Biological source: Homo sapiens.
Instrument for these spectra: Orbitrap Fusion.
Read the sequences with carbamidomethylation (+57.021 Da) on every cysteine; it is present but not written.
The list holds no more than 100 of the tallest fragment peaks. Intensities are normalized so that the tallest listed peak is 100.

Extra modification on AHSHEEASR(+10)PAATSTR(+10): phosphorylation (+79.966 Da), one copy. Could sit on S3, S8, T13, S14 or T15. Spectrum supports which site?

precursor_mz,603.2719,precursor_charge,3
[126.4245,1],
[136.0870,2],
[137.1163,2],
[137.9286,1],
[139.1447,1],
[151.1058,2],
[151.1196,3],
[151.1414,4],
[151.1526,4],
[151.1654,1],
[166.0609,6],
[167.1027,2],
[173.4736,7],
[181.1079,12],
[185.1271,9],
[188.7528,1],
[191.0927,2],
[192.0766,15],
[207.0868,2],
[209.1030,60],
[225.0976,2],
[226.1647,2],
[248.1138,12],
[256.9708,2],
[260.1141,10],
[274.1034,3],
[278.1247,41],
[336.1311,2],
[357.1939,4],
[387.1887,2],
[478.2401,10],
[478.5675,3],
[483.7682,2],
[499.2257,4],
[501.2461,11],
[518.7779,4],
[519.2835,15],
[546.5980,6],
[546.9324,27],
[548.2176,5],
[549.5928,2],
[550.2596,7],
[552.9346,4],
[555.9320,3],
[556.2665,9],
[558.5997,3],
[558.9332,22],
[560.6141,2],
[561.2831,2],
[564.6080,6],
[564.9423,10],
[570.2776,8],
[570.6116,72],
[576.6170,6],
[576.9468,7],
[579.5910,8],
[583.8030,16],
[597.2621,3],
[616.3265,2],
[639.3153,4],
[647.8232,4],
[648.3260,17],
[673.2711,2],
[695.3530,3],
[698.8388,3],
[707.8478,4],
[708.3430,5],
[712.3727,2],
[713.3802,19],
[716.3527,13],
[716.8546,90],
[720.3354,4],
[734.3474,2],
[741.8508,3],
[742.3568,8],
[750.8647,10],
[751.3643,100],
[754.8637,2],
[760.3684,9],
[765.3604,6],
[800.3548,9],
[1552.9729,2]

The observation of y11++ at 583.8030, y12++ at 648.3260 and y13++ at 716.8546 is consistent with S3 and inconsistent with S8. When tested against y12++ at 648.3260, y7 at 713.3802 and y13++ at 716.8546, the placement at S3 holds and the placement at T13 does not. The observation of y12++ at 648.3260, y7 at 713.3802 and y13++ at 716.8546 is consistent with S3 and inconsistent with S14. site: S3 | peptide: AHS(ph)HEEASR(+10)PAATSTR(+10).

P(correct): 99%
Annotated peaks: 181.1079 a2, 185.1271 y1, 191.0927 b2-H2O, 209.1030 b2, 278.1247 b3-H3PO4, 357.1939 y7++, 478.2401 y13+++, 478.5675 y13+++ M+1, 483.7682 y9++, 499.2257 b9-H3PO4++, 519.2835 y10++, 548.2176 b9++, 570.6116 precursor-H3PO4+++, 579.5910 y15+++, 583.8030 y11++, 597.2621 precursor-H2O+++, 616.3265 y6, 639.3153 y12-H2O++, 648.3260 y12++, 673.2711 b6-H3PO4, 707.8478 y13-H2O++, 708.3430 y13-NH3++, 713.3802 y7, 716.8546 y13++, 751.3643 y14-H3PO4++, 800.3548 y14++